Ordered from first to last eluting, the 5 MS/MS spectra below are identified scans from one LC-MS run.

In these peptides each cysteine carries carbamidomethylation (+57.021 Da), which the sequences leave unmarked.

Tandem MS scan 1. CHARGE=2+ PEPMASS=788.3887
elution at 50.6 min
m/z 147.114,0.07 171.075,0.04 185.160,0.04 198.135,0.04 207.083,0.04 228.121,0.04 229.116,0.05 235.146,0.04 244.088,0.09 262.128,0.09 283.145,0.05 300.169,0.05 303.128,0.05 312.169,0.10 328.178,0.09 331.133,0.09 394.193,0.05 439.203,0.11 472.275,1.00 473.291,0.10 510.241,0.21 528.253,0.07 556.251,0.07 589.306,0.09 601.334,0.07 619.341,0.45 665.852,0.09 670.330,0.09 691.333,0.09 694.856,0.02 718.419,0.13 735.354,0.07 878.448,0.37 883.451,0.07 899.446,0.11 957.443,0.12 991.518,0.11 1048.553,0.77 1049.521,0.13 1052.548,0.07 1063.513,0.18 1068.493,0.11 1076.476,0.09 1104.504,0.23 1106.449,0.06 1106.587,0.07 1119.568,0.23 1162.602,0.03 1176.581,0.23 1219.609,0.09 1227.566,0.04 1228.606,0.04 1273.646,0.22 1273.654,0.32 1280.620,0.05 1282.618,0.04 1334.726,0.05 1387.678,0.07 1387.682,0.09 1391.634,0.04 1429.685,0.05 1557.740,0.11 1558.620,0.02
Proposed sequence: STGGPGAGLCVFPLDK
ID confidence: 99%
Alternatives: none
Modifications: only the fixed ones | Theoretical neutral mass: 1574.7763 Da | Precursor error: -8.5 ppm | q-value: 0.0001
Fragment ions:
mz,ion
147.11,y1
171.08,b2-H2O
229.12,int LD
303.13,b4
439.20,b6-H2O
472.28,y4
510.24,b7-H2O
528.25,b7
556.25,int PGAGLC
601.33,y5-H2O
619.34,y5
665.85,y13^2+
718.42,y6
878.45,y7
957.44,b11
991.52,y8
1048.55,y9
1104.50,b12
1119.57,y10
1176.58,y11
1273.65,y12
1387.68,y14
1429.69,b15

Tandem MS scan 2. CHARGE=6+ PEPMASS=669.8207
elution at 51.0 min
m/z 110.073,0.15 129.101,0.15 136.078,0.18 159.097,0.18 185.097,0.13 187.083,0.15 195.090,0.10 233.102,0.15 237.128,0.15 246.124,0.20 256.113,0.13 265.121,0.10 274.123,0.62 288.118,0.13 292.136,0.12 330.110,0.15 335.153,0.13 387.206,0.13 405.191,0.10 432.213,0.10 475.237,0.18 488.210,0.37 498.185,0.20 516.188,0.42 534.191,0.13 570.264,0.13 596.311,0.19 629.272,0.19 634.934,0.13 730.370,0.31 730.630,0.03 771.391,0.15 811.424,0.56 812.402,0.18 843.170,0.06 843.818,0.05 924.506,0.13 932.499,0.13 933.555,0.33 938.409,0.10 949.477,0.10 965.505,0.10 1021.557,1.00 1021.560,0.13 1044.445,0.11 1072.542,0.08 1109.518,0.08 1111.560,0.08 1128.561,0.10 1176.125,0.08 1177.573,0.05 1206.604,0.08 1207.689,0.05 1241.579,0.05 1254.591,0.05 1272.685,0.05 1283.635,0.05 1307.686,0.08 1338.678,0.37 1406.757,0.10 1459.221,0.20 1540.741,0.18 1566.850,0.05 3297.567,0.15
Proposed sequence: EMSWIADTYASTIGHYDINAHACVTGKPISQGGIHGR
ID confidence: 90%
Alternatives: none
Modifications: only the fixed ones | Theoretical neutral mass: 4012.8949 Da | Precursor error: -3.6 ppm | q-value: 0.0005
Fragment ions:
mz,ion
110.07,Imm-H
136.08,Imm-Y
185.10,y3^2+
233.10,a2
288.12,int ADT
330.11,b3-H2O
387.21,int SWI
516.19,b4-H2O
534.19,b4
596.31,y6
629.27,b5-H2O
811.42,y8
924.51,y9
949.48,y27^3+
1021.56,y10
1176.13,y22^2+
1307.69,y13
1406.76,y14
1459.22,y28^2+
1540.74,y29^2+
1566.85,y15

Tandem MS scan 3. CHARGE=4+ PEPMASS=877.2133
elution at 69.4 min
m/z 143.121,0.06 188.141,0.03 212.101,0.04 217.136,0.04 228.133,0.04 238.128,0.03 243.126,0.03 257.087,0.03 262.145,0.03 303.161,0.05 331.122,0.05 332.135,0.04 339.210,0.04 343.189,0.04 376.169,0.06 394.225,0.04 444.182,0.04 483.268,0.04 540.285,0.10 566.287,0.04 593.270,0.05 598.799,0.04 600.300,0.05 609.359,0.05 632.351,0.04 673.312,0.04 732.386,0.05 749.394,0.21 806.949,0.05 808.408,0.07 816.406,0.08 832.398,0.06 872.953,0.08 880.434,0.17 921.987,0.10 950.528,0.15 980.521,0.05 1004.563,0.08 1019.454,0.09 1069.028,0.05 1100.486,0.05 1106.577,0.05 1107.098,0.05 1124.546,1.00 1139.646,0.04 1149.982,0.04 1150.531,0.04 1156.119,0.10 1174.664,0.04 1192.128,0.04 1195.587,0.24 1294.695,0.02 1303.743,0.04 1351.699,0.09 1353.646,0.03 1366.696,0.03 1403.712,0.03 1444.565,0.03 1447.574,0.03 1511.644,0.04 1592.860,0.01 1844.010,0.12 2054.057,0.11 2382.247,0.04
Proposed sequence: SQFRLPFKPTTPVIMVGPGTGVAPFMGFIQER
ID confidence: 90%
Alternatives: none
Modifications: none | Theoretical neutral mass: 3504.8414 Da | Precursor error: -4.9 ppm | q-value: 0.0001
Fragment ions:
mz,ion
212.10,int GPG
228.13,int GVA
376.17,int PFM
609.36,int PTTPVI
632.35,b5
732.39,y6-NH3
749.39,y6
806.95,b14^2+
832.40,y16^2+
872.95,prec-NH3^4+
880.43,y7
921.99,b16^2+
950.53,b17^2+
1004.56,b8
1106.58,b21^2+
1124.55,y9
1156.12,b22^2+
1195.59,y10
1294.70,y11
1303.74,b11
1351.70,y12
1592.86,b30-H2O^2+
2054.06,b19
2382.25,b23

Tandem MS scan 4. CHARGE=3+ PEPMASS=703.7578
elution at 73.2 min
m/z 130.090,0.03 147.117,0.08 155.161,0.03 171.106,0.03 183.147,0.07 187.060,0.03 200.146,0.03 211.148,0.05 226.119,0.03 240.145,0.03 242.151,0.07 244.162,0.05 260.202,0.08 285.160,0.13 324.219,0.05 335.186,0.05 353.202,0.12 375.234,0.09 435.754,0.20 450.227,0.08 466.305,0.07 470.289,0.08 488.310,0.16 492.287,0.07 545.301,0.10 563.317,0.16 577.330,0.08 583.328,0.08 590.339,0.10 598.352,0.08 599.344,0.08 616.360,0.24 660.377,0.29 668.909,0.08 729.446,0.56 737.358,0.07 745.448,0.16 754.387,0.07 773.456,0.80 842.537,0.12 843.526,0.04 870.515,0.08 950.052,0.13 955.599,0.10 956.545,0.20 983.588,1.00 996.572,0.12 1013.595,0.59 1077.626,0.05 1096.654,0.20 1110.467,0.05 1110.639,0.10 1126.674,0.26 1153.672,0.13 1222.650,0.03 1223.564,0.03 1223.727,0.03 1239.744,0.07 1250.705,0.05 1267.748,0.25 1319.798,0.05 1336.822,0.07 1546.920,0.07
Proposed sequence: LPPGPTPLPIIGNILQLDLK
ID confidence: 98%
Alternatives: none
Modifications: none | Theoretical neutral mass: 2108.2609 Da | Precursor error: -4.4 ppm | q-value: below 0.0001
Fragment ions:
mz,ion
130.09,y1-NH3
147.12,y1
183.15,a2
211.15,b2
242.15,int LQ
260.20,y2
285.16,int IGN
375.23,y3
450.23,int PPGPT
470.29,y4-H2O
488.31,y4
545.30,b6-H2O
563.32,b6
598.35,y5-H2O
599.34,y5-NH3
616.36,y5
660.38,b7
668.91,y12^2+
729.45,y6
745.45,a8
773.46,b8
842.54,y7
843.53,y7 M+1
870.52,b9
950.05,y18^2+
955.60,a10
956.55,y8
983.59,b10
996.57,y9-NH3
1013.60,y9
1096.65,b11
1126.67,y10
1153.67,b12
1239.74,y11
1250.71,b13-NH3
1267.75,b13
1319.80,y12-NH3
1336.82,y12
1546.92,y14

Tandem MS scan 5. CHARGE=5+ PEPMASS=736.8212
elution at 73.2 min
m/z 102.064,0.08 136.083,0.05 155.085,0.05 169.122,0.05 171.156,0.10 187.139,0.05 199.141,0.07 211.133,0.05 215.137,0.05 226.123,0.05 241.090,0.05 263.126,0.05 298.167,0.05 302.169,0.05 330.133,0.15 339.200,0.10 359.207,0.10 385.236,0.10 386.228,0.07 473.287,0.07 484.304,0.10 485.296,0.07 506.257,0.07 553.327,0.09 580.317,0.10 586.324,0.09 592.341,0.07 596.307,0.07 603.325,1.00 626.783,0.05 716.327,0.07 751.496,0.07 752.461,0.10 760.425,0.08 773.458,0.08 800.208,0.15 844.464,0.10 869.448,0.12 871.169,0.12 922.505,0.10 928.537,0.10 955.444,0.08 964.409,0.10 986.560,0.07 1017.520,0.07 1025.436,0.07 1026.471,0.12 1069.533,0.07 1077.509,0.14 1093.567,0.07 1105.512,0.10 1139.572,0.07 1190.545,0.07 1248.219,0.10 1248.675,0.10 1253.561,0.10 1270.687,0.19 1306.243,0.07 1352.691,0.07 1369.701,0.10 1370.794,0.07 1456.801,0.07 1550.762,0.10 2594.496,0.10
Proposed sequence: VVTIAPGLFATPLLTTLPEKVRNFLASQVPFPSR
ID confidence: 90%
Alternatives: none
Modifications: none | Theoretical neutral mass: 3679.0865 Da | Precursor error: -4.6 ppm | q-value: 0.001
Fragment ions:
mz,ion
171.16,a2
199.14,b2
302.17,y5^2+
339.20,int IAPG
359.21,y3
484.30,b5
506.26,y4
603.33,y5
751.50,b8
773.46,b22^3+
986.56,y17^2+
1093.57,y19^2+
1248.22,y22-H2O^2+
1248.68,y11
1456.80,y26-NH3^2+

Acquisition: Enzymatic digestion was performed using trypsin.